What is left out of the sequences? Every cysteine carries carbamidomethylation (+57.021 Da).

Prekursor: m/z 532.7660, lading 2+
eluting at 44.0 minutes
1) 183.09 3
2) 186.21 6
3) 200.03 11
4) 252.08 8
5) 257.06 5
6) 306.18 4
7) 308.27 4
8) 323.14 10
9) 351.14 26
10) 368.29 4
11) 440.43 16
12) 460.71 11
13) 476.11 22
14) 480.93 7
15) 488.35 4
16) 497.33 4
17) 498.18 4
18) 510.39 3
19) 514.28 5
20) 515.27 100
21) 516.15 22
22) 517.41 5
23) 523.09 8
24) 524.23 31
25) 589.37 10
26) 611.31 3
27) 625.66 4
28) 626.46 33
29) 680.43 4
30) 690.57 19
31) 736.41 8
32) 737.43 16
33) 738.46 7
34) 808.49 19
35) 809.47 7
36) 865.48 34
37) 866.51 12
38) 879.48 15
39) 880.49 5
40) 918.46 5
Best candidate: AQEM(+15.99)ISLEK
Estimated confidence: 0.99
PTMs: oxidation on M4; Theoretical neutral mass: 1063.5220 Da; Intensity explained: 27%; Protein: Iron complex transport system substrate-binding protein (HNR31_001418, A0A7V9Z5X2); Location: 248-256; Protein's organism: Thermaerobacillus caldiproteolyticus; Precursor neutral mass: 1063.517 Da; Residues whose order the peaks leave open: M4-E8
Fragment matches:
1) 183.09 3 <b2-NH3>
2) 186.21 6 <?>
3) 200.03 11 <b2>
4) 252.08 8 <?>
5) 257.06 5 <?>
6) 306.18 4 <?>
7) 308.27 4 <?>
8) 323.14 10 <?>
9) 351.14 26 <?>
10) 368.29 4 <?>
11) 440.43 16 <?>
12) 460.71 11 <?>
13) 476.11 22 <b4 or y4>
14) 480.93 7 <?>
15) 488.35 4 <?>
16) 497.33 4 <y8^2>
17) 498.18 4 <?>
18) 510.39 3 <?>
19) 514.28 5 <?>
20) 515.27 100 <?>
21) 516.15 22 <?>
22) 517.41 5 <?>
23) 523.09 8 <?>
24) 524.23 31 <parent-H2O^2>
25) 589.37 10 <y5 or b5>
26) 611.31 3 <?>
27) 625.66 4 <?>
28) 626.46 33 <?>
29) 680.43 4 <?>
30) 690.57 19 <?>
31) 736.41 8 <y6>
32) 737.43 16 <?>
33) 738.46 7 <?>
34) 808.49 19 <?>
35) 809.47 7 <?>
36) 865.48 34 <y7>
37) 866.51 12 <y7 iso1>
38) 879.48 15 <?>
39) 880.49 5 <?>
40) 918.46 5 <b8>

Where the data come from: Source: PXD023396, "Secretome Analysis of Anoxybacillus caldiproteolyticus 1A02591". This one is from Thermaerobacillus caldiproteolyticus. Experimental condition: strain: 1A02591; material: culture supernatant (secretome); medium: casein medium (0.3% casein, 0.2% yeast extract, artificial seawater, pH 7.5); time: 12 h growth at 55°C; extract: TCA/acetone precipitated proteins, trypsin digest; genome: JAEILW000000000. The peptides result from digestion with trypsin. Instrument: LTQ Orbitrap Elite, CID. Low-resolution MS/MS; allow 0.5 m/z on fragment masses.